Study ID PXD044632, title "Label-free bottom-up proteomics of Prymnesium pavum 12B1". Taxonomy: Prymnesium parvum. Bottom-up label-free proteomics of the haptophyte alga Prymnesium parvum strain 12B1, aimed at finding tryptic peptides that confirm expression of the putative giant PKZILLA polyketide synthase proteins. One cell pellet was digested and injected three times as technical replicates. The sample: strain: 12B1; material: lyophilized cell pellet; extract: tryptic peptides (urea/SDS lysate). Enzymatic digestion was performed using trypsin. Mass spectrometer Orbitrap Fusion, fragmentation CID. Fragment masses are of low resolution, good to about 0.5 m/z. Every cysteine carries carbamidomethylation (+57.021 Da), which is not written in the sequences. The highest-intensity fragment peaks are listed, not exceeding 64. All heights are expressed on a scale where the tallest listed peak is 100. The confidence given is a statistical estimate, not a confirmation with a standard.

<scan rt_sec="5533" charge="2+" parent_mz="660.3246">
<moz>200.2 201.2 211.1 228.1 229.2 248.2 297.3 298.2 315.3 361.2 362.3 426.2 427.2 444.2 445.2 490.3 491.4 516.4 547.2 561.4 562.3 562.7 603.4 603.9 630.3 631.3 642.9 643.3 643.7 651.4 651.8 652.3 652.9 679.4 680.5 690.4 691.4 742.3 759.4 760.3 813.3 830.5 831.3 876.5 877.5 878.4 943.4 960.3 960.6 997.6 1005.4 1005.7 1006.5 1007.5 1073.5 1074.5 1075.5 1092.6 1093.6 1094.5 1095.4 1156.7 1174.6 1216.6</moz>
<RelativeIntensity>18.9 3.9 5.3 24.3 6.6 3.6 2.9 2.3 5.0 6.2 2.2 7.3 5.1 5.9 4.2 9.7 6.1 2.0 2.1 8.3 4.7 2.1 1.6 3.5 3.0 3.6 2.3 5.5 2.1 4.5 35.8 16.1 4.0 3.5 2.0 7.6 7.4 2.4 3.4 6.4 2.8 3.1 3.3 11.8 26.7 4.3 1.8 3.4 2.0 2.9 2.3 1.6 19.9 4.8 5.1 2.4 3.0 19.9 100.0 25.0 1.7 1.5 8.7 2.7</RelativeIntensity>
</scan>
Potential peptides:
1. NLSEWEAELTK (confidence 99%)
Matched intensity: 34%
Backbone bonds with an ion: 8 of 10
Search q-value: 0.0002
Source protein: J domain-containing protein (AB1Y20_016849, A0AB34IDJ8)
Position in protein: 313-323
Precursor neutral mass: 1318.635 Da
Order not shown by the fragments: N1-L2, T10-K11
Annotated peaks:
mz,ion
248.2,y2 +TK
361.2,y3 +L
490.3,y4 +E
561.4,y5 +A
690.4,y6 +E
876.5,y7 +W
1092.6,y9 +SE
228.1,b2 +NL
315.3,b3 +S
444.2,b4 +E
630.3,b5 +W
759.4,b6 +E
830.5,b7 +A
1075.5,y9-NH3
211.1,b2-NH3
297.3,b3-H2O
426.2,b4-H2O
742.3,b6-NH3
813.3,b7-NH3
200.2,a2
651.4,precursor-H2O^2+
652.3,precursor-NH3^2+
362.3,y3 isotope